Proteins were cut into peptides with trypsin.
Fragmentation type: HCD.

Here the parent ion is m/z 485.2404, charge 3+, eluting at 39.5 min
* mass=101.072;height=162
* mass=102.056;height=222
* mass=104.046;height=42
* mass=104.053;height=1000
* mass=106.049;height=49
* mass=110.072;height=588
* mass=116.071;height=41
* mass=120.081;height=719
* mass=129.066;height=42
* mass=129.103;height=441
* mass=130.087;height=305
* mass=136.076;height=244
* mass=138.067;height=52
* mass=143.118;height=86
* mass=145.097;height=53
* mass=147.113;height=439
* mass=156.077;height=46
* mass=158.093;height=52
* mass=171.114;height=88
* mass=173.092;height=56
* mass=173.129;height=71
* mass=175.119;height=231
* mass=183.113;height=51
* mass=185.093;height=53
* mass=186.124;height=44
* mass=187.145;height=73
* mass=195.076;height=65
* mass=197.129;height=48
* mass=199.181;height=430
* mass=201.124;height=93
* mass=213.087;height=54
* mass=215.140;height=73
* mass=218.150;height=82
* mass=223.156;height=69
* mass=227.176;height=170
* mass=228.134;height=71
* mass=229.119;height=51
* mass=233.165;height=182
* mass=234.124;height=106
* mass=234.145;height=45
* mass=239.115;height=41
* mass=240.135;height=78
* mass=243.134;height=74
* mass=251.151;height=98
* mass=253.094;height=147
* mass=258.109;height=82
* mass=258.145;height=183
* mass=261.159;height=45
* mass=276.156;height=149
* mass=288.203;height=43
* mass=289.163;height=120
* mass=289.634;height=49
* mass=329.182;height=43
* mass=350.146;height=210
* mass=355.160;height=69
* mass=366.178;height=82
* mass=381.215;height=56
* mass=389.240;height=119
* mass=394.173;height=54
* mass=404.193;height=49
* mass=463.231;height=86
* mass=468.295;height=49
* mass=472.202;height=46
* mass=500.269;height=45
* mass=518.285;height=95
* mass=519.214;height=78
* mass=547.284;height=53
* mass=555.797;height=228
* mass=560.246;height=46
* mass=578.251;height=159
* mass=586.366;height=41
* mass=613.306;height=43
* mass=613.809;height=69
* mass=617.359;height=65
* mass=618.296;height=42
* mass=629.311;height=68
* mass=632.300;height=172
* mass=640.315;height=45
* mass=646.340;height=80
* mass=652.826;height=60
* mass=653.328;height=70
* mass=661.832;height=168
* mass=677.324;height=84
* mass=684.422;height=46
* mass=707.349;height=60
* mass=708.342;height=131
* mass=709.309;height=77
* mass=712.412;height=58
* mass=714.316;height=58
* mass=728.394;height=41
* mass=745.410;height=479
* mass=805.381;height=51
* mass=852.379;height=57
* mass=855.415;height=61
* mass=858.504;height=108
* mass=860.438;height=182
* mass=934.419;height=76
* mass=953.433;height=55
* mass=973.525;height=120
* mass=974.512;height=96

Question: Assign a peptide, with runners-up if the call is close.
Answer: MPDHLDVQELEK [0.99]

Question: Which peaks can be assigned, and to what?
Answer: 147.113 [y(1)]; 276.156 [y(2)]; 389.240 [y(3)]; 518.285 [y(4)]; 646.340 [y(5)]; 745.410 [y(6)]; 860.438 [y(7)]; 973.525 [y(8)]; 555.797 [y(9)++]; 613.306 [y(10)++]; 661.832 [y(11)++]; 709.309 [b(6)]; 129.103 [y(1)-H2O]; 130.087 [y(1)-NH3]; 258.145 [y(2)-H2O]; 500.269 [y(4)-H2O]; 629.311 [y(5)-NH3]; 728.394 [y(6)-NH3]; 547.284 [y(9)-NH3++]; 652.826 [y(11)-H2O++]; 653.328 [y(11)-NH3++]; 350.146 [internal-PDH]; 366.178 [internal-DHL]; 463.231 [internal-PDHL]; 472.202 [internal-DVQE]; 677.324 [internal-PDHLDV]; 101.072 [imm(Q)]; 102.056 [imm(E)]; 104.053 [imm(M)]; 110.072 [imm(H)]

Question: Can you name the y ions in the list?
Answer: y1, y2, y3, y4, y5, y6, y7, y8, y9, y10 and y11.